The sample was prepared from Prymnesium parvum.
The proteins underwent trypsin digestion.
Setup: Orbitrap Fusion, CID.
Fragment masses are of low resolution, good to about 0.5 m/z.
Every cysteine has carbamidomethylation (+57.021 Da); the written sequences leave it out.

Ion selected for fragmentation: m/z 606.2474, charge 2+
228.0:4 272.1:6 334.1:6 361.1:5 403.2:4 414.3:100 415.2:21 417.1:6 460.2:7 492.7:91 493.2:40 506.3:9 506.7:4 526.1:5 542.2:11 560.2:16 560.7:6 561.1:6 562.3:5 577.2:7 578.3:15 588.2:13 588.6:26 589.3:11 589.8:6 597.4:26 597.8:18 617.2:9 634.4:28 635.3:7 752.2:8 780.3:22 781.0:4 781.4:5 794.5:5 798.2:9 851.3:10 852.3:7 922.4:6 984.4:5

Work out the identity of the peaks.
- y2-H2O, 228.0
- b2-H2O, 272.1
- b3, 361.1
- y4, 414.3
- y4 iso1, 415.2
- y10++, 542.2
- b5-H2O or y5-NH3, 560.2
- y5, 577.2
- b5, 578.3
- precursor-H2O++, 597.4
- b6-H2O, 617.2
- y6, 634.4
- b7-H2O, 780.3
- y7, 794.5
- b7, 798.2
- y8, 851.3
- y8 iso1, 852.3
- y9, 922.4

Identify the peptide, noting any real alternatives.
ECAGCGYPAAR, high, 99%

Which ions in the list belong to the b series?
b3, b5 and b7.